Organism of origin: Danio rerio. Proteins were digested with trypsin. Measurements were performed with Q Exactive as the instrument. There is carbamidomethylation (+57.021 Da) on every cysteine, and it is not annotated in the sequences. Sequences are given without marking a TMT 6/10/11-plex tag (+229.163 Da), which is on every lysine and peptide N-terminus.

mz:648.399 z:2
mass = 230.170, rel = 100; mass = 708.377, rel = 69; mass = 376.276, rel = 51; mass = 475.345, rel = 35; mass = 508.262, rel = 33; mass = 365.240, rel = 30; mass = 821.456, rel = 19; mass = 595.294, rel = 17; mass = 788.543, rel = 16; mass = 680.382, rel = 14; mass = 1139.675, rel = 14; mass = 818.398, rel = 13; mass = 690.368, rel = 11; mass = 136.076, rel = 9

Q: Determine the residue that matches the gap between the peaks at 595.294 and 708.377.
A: That is a gap of 113.083, so it matches leucine or isoleucine (L/I) (residue mass 113.084).

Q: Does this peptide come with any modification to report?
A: No modifications to list.

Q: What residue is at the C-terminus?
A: Lysine, written K.

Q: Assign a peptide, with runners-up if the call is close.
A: YDSLLVK
Certainty: 99%

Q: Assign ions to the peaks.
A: {"136.076": "immonium Y", "230.170": "tag ion", "365.240": "a1", "376.276": "y1", "475.345": "y2", "508.262": "b2", "595.294": "b3", "680.382": "a4", "690.368": "b4-H2O", "708.377": "b4", "788.543": "y5", "821.456": "b5"}

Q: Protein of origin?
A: Pyruvate carboxylase (pcxa, A0A0R4IFJ4), residues 424 to 430; the same sequence is also encoded elsewhere (other genes: 1).

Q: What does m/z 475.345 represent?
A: m/z 475.345 is identified as y2, representing the last 2 residues (VK), charge 1+.

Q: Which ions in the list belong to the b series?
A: b2, b3, b4 and b5.